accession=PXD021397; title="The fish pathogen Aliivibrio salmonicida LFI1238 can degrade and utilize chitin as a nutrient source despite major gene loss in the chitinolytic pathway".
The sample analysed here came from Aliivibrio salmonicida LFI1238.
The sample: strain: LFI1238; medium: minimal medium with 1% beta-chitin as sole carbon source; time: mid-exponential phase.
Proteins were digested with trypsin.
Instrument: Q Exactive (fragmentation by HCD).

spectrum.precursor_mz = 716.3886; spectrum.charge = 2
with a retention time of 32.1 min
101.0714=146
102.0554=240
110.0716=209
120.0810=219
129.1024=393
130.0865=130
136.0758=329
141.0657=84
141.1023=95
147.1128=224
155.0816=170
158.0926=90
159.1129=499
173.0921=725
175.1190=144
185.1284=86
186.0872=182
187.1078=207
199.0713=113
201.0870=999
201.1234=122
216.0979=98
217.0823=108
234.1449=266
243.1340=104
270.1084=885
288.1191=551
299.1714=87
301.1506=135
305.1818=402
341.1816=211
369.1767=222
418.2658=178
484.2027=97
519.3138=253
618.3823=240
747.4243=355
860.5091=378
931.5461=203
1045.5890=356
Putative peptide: AESVNALEVTIASK
Match confidence: secure
Other contenders: none
Calculated monoisotopic mass: 1430.7617 Da; Precursor mass error: +0.7 ppm; Share of listed intensity explained: 84%; Backbone bonds with an ion: 12 of 13; Protein match: Large ribosomal subunit protein bL9 (rplI, B6EMP3); Organism: Aliivibrio salmonicida; Stretches of unproven order: A1-E2
Ions assigned:
  147.1128 y1
  234.1449 y2
  305.1818 y3
  418.2658 y4
  519.3138 y5
  618.3823 y6
  747.4243 y7
  860.5091 y8
  931.5461 y9
  1045.5890 y10
  201.0870 b2
  288.1191 b3
  129.1024 y1-H2O
  130.0865 y1-NH3
  270.1084 b3-H2O
  369.1767 b4-H2O
  484.2027 b5-NH3
  173.0921 a2
  158.0926 internal-NA-CO
  159.1129 internal-SV-CO
  185.1284 internal-AL
  186.0872 internal-NA
  187.1078 internal-SV
  199.0713 internal-ES-H2O
  201.1234 internal-VT
  217.0823 internal-ES
  243.1340 internal-LE
  299.1714 internal-NAL
  301.1506 internal-SVN
  102.0554 immonium E